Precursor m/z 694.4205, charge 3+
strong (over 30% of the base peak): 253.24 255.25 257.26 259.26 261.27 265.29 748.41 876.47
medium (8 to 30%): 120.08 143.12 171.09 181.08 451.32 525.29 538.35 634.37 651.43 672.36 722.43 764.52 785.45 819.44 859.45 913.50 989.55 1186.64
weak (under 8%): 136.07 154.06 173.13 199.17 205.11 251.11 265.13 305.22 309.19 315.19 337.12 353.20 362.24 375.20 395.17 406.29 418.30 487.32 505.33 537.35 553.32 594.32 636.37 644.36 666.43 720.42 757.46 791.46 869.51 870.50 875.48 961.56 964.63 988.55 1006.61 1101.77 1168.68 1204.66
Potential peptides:
1. [+304.2071]-LSENAGIQSLLLSK[+304.2071] [secure, 99%]
PTMs: a TMTpro tag on the N-terminus and a TMTpro tag on K14; Formula: C80[13C]14H163N19[15N]4O28; Error: +0.4 ppm; Intensity explained: 28%; Bond coverage: 12 of 13; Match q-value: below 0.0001; Neutral mass: 2080.240 Da
Fragment ions:
- 451.32: y_1
- 538.35: y_2
- 651.43: y_3
- 764.52: y_4
- 964.63: y_6
- 418.30: b_1
- 505.33: b_2
- 634.37: b_3
- 748.41: b_4
- 819.44: b_5
- 876.47: b_6
- 989.55: b_7
- 487.32: b_2-H2O
- 859.45: b_6-NH3
- 1186.64: b_9-H2O
- 720.42: a_4
- 791.46: a_5
- 961.56: a_7
Another precursor seems to contribute: [+304.2071]-GYFIQPTVFGDVK[+304.2071] (3+, m/z 693.73): b_2 525.29, b_3 672.36, y_4 722.43, b_4 785.45, y_5 869.51, b_5 913.50

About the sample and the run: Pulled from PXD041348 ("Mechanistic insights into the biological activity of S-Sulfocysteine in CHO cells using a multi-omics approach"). The material is from Cricetulus griseus. Conditions of this sample: run type: fraction series; strain: CHO-K1 GS; material: cells; extract: tryptic peptides, high pH reversed-phase fraction; fraction: fraction 4. Enzyme used for proteolysis: trypsin. Recorded on timsTOF Pro.